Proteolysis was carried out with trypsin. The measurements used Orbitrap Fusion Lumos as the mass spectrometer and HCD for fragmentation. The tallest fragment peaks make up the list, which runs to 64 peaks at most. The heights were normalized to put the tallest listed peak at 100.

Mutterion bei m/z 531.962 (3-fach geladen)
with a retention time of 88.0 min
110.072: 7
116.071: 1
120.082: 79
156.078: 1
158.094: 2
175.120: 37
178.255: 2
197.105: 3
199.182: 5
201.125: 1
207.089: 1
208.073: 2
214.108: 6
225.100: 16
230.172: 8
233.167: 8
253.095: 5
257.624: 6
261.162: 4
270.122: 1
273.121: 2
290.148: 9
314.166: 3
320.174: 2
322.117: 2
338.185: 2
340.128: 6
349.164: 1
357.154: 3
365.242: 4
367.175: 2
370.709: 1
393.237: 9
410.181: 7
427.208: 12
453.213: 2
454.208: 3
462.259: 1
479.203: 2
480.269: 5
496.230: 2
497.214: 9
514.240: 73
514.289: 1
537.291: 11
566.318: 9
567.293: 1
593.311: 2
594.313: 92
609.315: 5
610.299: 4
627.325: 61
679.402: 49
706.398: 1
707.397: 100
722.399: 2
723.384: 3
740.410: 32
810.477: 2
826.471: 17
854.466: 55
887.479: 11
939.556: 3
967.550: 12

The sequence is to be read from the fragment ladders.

Precursor m/z 531.962, charge 3+, neutral mass 1592.864 Da.

y-ion ladder, read starting at the C-terminus, from H2O plus a proton (19.018):
y1 175.120: +156.102 = R
y2 290.148: +115.028 = D
y3 427.208: +137.060 = H
y4 514.240: +87.032 = S
y5 627.325: +113.085 = L/I
y6 740.410: +113.085 = L/I
y7 887.479: +147.069 = F
Mass difference, last y ion to MH+: 706.39 = an unresolved gap

In the b series, reading runs from the N-terminus and begins at a proton (1.007):
b1 393.237: +392.230 = Y with the terminal +229.16
b2 480.269: +87.032 = S
b3 537.291: +57.022 = G
b4 594.313: +57.022 = G
b5 707.397: +113.084 = L/I
b6 854.466: +147.069 = F
b7 967.550: +113.084 = L/I

The spectrum matches [TMT6plex]-YSGGLFLISHDR, whose calculated mass is 1592.851 Da. The steps do not tell L from I, so the letters chosen there are not shown by the ladders.

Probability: 0.99
Labelled peaks:
110.07  immonium H
120.08  immonium F
158.09  y1-NH3
175.12  y1
197.11  internal-SH-CO
201.13  internal-IS
207.09  internal-SH-H2O
214.11  y3++
225.10  internal-SH
230.17  whole tag
233.17  internal-LF-CO
253.10  internal-HD
257.62  y4++
261.16  internal-LF
273.12  y2-NH3
290.15  y2
314.17  y5++
320.17  internal-ISH-H2O
322.12  internal-SHD-H2O
338.19  internal-ISH
340.13  internal-SHD
365.24  a1
370.71  y6++
393.24  b1
410.18  y3-NH3
427.21  y3
453.21  internal-ISHD
462.26  b2-H2O
480.27  b2
496.23  y4-H2O
497.21  y4-NH3
514.24  y4
537.29  b3
566.32  a4
594.31  b4
609.32  y5-H2O
610.30  y5-NH3
627.33  y5
679.40  a5
707.40  b5
722.40  y6-H2O
723.38  y6-NH3
740.41  y6
826.47  a6
854.47  b6
887.48  y7
939.56  a7
967.55  b7